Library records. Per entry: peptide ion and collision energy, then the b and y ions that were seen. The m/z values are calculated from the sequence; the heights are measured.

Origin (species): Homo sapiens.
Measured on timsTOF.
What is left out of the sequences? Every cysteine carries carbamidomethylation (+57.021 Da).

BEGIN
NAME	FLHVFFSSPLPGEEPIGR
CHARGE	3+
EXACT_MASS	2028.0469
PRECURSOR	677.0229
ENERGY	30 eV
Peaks
398.219|19 [b3+];
427.722|100 [y8++];
442.277|16 [y4+];
483.248|41 [b8++];
497.287|17 [b4+];
531.774|38 [b9++];
532.790|15 [y10++];
571.320|24 [y5+];
588.316|22 [b10++];
636.842|16 [b11++];
644.355|19 [b5+];
700.362|19 [y6+];
757.384|38 [y7+];
791.424|18 [b6+];
794.396|20 [b14++];
854.437|31 [y8+];
878.456|13 [b7+];
941.497|17 [y17++];
965.488|37 [b8+];
967.521|15 [y9+];
1064.573|35 [y10+];
1175.625|7 [b10+]
END

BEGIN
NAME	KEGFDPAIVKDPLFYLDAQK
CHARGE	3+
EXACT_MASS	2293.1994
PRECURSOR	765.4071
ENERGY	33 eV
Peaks
275.171|37 [y2+];
462.235|11 [b4+];
574.320|32 [y5+];
577.262|100 [b5+];
600.817|45 [b11++];
705.885|28 [b13++];
737.383|26 [y6+];
745.352|33 [b7+];
858.436|28 [b8+];
859.480|43 [y15++];
860.951|41 [b15++];
884.451|21 [y7+];
917.493|89 [b16++];
975.006|23 [b17++];
1019.038|37 [y18++];
1083.560|36 [y19++];
1094.588|26 [y9+];
1209.615|30 [y10+]
END

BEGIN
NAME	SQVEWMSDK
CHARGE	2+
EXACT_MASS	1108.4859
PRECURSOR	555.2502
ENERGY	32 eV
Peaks
262.140|27 [y2+];
349.172|100 [y3+];
480.212|64 [y4+];
630.288|42 [b5+];
666.292|70 [y5+];
795.334|26 [y6+];
894.403|85 [y7+]
END

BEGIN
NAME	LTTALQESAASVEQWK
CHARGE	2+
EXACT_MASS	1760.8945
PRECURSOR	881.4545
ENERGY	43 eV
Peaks
333.192|66 [y2+];
387.224|60 [b4+];
461.251|96 [y3+];
500.308|44 [b5+];
590.293|100 [y4+];
689.362|48 [y5+];
757.409|47 [b7+];
776.394|40 [y6+];
847.431|44 [y7+];
915.478|23 [b9+];
918.468|88 [y8+];
986.515|29 [b10+];
1005.500|18 [y9+];
1134.543|20 [y10+];
1262.601|38 [y11+];
1429.717|17 [b14+];
1547.770|53 [y14+]
END

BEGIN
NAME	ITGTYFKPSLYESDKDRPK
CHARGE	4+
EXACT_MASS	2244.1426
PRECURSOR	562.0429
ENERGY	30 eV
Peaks
498.263|95 [b9++];
515.294|59 [y4+];
569.280|100 [y9++];
669.338|91 [y11++];
744.374|56 [b13++];
781.912|77 [y13++];
845.448|55 [y7+];
936.978|94 [y15++];
1137.553|23 [y9+]
END